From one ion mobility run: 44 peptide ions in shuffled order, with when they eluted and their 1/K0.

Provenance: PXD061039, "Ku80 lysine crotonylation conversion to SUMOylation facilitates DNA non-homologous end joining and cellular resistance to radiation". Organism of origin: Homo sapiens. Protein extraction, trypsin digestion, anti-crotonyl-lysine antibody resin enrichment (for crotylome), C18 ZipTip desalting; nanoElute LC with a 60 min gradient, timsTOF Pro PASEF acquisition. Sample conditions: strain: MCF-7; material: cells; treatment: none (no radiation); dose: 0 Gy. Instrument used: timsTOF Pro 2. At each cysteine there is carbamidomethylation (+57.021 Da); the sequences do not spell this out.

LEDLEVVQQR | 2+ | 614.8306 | 25.5 min | 0.921
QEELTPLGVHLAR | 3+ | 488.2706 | 34.5 min | 0.834
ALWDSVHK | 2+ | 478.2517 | 17.5 min | 0.826
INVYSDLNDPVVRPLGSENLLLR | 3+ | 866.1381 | 69.8 min | 1.001
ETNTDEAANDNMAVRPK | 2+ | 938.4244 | 7.8 min | 1.191
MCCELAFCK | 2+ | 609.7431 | 24.7 min | 0.927
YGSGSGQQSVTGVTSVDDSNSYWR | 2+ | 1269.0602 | 39.1 min | 1.255
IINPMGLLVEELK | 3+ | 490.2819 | 83.8 min | 0.828
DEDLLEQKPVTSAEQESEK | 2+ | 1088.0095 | 26.5 min | 1.206
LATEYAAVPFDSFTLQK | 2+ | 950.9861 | 66.6 min | 1.168
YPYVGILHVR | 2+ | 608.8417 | 37.0 min | 0.977
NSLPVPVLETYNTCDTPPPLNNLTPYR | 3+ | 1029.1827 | 77.7 min | 1.056
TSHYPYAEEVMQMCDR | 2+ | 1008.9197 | 35.8 min | 1.164
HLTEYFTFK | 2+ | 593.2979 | 32.4 min | 0.929
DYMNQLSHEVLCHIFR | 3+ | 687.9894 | 73.2 min | 0.920
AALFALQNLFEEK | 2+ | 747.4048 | 78.2 min | 1.062
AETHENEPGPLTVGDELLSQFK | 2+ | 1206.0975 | 73.7 min | 1.289
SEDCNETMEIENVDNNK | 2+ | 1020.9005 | 22.5 min | 1.147
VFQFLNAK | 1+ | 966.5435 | 36.6 min | 1.130
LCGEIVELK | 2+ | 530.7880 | 29.8 min | 0.893
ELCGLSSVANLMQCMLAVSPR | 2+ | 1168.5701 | 87.6 min | 1.288
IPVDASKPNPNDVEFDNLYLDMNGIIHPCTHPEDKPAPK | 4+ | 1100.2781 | 62.4 min | 1.195
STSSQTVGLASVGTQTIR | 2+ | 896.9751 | 32.3 min | 1.120
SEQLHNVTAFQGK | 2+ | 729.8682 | 12.1 min | 1.005
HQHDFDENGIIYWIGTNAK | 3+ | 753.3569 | 53.7 min | 0.927
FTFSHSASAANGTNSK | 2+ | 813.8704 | 8.1 min | 1.066
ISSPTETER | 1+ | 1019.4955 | 5.9 min | 1.131
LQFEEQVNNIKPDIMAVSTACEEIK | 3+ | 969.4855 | 63.6 min | 1.051
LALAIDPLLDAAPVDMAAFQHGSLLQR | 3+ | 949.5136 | 84.2 min | 1.159
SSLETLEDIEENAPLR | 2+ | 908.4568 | 61.0 min | 1.128
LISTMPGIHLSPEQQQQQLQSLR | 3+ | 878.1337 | 50.6 min | 0.978
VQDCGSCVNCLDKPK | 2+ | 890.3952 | 8.1 min | 1.197
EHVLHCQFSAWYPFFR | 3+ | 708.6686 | 59.1 min | 0.898
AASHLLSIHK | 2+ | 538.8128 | 6.4 min | 0.892
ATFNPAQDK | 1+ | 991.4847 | 7.3 min | 1.133
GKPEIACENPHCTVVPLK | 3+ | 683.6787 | 19.2 min | 0.919
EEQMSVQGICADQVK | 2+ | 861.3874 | 28.0 min | 1.075
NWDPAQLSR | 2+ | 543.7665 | 26.0 min | 0.861
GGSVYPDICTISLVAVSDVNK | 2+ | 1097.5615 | 73.2 min | 1.249
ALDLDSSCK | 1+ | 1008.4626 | 10.8 min | 1.138
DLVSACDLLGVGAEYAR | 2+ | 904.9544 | 71.4 min | 1.126
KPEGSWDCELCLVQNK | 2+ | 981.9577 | 36.2 min | 1.155
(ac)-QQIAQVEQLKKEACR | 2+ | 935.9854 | 34.2 min | 1.191
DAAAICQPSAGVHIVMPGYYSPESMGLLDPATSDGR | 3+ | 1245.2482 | 76.9 min | 1.123